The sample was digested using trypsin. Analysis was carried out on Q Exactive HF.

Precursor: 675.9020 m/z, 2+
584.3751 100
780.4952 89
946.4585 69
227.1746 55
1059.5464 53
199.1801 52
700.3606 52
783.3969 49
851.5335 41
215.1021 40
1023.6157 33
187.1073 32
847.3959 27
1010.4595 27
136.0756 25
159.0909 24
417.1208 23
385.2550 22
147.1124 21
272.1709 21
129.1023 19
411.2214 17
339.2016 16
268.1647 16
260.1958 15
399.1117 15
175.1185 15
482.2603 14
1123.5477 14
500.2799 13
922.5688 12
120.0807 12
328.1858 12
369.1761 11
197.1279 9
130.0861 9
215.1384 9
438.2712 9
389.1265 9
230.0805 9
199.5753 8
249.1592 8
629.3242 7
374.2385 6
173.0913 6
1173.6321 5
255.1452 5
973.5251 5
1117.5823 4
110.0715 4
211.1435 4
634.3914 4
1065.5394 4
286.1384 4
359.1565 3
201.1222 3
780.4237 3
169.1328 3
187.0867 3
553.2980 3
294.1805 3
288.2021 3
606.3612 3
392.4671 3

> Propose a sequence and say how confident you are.
DVITAAPVPIGAVK (almost certain)

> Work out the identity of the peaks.
129.10 is y1-H2O, 130.09 is y1-NH3, 147.11 is y1, 187.11 is a2, 215.10 is b2, 268.16 is internal APV, 294.18 is internal PVP, 328.19 is b3, 339.20 is internal AAPV, 374.24 is y4, 411.22 is b4-H2O, 438.27 is internal PIGAV, 482.26 is b5-H2O, 553.30 is b6-H2O, 584.38 is y6, 780.50 is y8, 851.53 is y9, 922.57 is y10, 1023.62 is y11
Another precursor seems to contribute: ILLYM(+15.99)AEDLPR (2+), giving 175.12 is y1, 227.17 is b2, 272.17 is y2, 385.26 is y3, 500.28 is y4, 629.32 is y5, 700.36 is y6, 847.40 is y7, 1010.46 is y8, 1123.55 is y9